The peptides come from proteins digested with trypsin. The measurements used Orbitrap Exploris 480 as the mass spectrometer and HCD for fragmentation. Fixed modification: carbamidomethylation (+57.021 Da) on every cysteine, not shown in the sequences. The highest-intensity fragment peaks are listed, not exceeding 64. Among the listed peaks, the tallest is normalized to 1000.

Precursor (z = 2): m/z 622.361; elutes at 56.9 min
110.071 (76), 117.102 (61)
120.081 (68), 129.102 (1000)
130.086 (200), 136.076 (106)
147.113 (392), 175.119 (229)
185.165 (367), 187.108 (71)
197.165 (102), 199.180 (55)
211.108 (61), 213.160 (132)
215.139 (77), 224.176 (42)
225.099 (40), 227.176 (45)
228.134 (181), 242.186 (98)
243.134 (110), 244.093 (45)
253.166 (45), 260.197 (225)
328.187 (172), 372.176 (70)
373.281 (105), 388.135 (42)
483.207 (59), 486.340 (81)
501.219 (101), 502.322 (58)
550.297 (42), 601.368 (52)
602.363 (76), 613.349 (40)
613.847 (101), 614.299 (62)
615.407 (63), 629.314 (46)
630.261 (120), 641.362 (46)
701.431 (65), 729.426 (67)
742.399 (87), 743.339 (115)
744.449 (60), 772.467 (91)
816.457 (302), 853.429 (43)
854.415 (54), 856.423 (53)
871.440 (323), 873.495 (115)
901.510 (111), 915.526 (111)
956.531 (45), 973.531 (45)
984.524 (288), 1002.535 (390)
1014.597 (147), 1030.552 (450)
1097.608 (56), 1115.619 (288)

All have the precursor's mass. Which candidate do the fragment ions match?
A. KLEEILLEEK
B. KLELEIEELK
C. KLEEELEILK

Choose C, KLEEELEILK. b and y ions matched in the spectrum: 8 for A, 9 for B and 15 for C.

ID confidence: confident, 99%
Fragment assignments: {"y1-18": 129.102, "y1-17": 130.086, "y1": 147.113, "b2-18": 224.176, "b2": 242.186, "y2": 260.197, "internal LEE": 372.176, "y3": 373.281, "internal EEE": 388.135, "internal LEEE": 501.219, "y4": 502.322, "p-17^2+": 613.847, "y5": 615.407, "b5": 629.314, "b6": 742.399, "y6": 744.449, "b7-18": 853.429, "b7-17": 854.415, "b7": 871.440, "y7": 873.495, "a8": 956.531, "b8": 984.524, "y8": 1002.535, "b9": 1097.608, "y9": 1115.619}